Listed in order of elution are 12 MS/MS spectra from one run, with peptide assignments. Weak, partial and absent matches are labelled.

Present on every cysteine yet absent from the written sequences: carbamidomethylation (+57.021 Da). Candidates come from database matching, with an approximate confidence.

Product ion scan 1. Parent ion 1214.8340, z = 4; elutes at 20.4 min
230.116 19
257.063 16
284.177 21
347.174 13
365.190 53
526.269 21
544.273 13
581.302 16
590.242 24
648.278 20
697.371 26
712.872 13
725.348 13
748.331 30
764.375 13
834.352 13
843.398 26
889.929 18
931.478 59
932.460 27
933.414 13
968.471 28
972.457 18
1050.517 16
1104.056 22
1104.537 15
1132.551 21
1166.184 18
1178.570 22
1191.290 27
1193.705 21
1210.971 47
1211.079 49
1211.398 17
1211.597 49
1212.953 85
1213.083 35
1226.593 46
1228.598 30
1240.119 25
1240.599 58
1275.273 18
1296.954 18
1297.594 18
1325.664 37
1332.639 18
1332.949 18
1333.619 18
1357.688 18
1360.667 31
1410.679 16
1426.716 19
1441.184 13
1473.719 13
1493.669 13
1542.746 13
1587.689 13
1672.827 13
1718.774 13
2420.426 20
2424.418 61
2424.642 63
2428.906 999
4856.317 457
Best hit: none found

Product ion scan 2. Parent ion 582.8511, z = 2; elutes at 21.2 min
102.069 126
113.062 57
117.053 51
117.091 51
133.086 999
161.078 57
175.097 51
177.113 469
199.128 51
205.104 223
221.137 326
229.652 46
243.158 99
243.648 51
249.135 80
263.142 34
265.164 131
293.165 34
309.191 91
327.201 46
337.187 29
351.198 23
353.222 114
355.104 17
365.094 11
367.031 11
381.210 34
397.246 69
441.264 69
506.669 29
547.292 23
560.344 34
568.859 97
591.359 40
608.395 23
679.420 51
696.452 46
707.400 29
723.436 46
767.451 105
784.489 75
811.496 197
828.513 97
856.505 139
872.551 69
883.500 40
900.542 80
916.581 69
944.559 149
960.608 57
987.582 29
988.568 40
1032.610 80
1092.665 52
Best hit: no peptide assigned

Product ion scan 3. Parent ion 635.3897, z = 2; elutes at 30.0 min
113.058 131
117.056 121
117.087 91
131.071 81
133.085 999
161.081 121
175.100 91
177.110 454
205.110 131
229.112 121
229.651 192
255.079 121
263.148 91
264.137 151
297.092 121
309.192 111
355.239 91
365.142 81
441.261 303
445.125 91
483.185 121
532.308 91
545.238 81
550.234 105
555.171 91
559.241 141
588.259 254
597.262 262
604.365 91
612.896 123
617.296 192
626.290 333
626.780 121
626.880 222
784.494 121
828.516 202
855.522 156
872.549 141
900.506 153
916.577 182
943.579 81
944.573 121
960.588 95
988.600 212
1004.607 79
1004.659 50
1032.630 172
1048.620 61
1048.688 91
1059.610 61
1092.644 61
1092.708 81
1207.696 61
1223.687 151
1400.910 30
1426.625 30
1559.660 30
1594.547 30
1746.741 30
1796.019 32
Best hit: unidentified

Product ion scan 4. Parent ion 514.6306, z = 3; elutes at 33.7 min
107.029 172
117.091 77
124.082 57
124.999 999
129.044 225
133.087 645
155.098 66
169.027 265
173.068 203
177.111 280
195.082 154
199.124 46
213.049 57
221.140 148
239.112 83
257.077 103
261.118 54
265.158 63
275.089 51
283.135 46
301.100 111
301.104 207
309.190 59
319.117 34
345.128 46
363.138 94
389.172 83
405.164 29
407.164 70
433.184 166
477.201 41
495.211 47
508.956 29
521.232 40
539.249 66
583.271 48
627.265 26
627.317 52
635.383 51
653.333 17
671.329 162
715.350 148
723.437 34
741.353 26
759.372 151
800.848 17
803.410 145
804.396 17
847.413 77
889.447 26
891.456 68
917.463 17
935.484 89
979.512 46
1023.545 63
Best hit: no reliable match

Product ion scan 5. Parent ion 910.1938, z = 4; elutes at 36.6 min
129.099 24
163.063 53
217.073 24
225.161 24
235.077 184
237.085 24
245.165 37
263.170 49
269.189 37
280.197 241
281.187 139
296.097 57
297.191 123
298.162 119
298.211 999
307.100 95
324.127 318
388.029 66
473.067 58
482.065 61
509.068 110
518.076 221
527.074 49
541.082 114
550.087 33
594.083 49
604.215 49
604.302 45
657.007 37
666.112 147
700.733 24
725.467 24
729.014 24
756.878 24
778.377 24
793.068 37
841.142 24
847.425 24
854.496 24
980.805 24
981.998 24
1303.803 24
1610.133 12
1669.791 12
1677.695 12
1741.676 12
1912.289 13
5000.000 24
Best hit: no reliable match

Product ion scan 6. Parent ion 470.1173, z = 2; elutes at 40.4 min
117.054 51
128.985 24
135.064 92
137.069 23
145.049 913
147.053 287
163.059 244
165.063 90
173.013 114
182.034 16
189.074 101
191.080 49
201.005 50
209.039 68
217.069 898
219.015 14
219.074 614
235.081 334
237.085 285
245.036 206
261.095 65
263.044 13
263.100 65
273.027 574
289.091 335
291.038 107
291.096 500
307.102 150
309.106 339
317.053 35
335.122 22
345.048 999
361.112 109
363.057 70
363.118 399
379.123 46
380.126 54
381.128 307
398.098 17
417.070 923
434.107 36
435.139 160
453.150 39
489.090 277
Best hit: no peptide assigned

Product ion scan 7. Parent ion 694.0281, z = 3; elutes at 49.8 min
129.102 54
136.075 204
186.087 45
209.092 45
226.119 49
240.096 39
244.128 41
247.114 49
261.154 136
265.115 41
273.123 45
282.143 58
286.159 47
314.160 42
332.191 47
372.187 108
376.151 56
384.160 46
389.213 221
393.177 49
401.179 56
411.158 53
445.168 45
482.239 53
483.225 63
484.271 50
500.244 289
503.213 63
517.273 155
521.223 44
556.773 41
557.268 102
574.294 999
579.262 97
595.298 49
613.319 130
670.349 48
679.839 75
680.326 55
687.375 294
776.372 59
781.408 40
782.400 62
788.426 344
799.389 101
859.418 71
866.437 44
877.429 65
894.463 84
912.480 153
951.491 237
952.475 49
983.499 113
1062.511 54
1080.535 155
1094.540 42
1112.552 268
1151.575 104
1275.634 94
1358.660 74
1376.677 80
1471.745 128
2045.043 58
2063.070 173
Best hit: LKFEMRNVEM(+15.99)VLAAAEGR - 55% or something else - 45%
Identified fragments: 376.151 internal-VEM(+15.99) | 557.268 y6-NH3 | 574.294 y6 | 670.349 y7-NH3 | 687.375 y7 | 788.426 b6-NH3 | 1062.511 y10 | 1275.634 y12 | 1376.677 b11-NH3

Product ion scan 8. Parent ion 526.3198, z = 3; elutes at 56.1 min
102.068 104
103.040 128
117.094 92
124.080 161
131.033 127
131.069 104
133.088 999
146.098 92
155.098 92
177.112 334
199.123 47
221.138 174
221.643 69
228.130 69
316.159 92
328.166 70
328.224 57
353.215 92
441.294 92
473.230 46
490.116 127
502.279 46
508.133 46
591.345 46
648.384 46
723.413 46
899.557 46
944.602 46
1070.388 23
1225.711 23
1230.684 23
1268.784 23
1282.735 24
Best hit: unidentified

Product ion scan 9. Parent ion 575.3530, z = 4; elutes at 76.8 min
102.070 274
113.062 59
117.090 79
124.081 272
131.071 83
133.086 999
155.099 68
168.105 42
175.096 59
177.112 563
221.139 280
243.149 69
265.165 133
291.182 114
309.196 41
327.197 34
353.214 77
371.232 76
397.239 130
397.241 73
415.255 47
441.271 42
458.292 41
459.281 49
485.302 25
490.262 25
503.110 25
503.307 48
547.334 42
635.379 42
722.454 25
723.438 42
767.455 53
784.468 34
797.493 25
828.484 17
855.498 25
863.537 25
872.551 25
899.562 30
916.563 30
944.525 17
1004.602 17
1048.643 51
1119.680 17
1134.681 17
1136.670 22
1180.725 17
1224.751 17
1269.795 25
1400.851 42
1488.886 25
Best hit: no confident match

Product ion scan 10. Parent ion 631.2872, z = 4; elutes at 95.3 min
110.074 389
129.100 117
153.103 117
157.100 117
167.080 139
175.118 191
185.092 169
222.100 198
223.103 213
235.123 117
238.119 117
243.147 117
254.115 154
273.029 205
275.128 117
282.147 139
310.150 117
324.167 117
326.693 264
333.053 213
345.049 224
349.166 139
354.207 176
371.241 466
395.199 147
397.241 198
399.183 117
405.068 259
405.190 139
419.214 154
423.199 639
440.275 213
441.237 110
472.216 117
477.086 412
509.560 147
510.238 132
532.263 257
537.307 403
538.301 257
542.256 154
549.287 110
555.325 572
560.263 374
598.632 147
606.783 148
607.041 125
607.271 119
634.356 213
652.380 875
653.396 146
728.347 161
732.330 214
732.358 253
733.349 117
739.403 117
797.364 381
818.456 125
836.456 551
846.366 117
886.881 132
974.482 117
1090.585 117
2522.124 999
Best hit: (+42.01)-AATHHPAS(+79.97)PTGGKPSS(+79.97)PSPPSPVR - 60% or (+42.01)-AATHHPAS(+79.97)PTGGKPS(+79.97)SPSPPSPVR - 20% or something else - 20%
Identified fragments under the best match: 110.074 immonium H | 167.080 b2-H2O | 175.118 y1 | 185.092 b2 | 243.147 internal-GGK | 275.128 internal-HH | 282.147 internal-PSP | 310.150 internal-ATH | 326.693 y6²⁺ | 371.241 y3 | 405.190 b4-H2O | 423.199 b4 | 532.263 a5 | 538.301 y5-NH3 | 555.325 y5 | 560.263 b5 | 652.380 y6 | 728.347 b7 | 739.403 y7 | 797.364 b8-H3PO4 | 818.456 y8-H2O | 836.456 y8 | 2522.124 precursor

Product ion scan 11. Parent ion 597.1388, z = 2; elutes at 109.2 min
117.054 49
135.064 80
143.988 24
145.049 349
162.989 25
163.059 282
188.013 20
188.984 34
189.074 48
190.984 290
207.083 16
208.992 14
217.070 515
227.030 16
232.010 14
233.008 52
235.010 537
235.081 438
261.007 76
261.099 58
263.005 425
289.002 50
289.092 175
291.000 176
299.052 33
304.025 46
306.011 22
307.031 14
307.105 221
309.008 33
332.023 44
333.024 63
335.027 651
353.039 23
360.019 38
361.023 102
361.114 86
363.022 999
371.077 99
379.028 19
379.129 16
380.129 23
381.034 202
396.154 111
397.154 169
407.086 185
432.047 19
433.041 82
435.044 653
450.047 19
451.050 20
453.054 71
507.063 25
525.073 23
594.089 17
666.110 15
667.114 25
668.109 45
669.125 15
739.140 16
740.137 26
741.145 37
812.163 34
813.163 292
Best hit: unknown

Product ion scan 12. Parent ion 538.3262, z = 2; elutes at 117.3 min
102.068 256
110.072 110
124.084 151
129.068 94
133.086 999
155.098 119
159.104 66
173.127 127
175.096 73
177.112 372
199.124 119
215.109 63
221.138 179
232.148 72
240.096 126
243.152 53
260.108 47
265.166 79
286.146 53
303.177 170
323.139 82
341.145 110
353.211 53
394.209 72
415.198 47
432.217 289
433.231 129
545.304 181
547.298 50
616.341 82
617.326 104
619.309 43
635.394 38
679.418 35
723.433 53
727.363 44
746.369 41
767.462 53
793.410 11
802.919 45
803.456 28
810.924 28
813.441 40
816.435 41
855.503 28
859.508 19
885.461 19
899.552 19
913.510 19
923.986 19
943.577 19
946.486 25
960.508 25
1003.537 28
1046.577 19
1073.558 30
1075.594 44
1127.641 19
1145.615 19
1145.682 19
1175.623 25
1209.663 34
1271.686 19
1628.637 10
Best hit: no confident match
Seems to contain ions of: EQTVAGTLHHLTLEALEAGR (4+), giving 303.177 y3 | 432.217 y4 | 545.304 y5 | 616.341 y6 | 1209.663 y11

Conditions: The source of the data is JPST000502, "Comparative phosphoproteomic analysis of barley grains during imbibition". Sample details: organism: Hordeum vulgare; strain: Golden Promise; material: embryo; extract: phosphopeptide enrichment (HAMMOC, titania). The protease used was trypsin. Instrument of acquisition: TripleTOF 5600.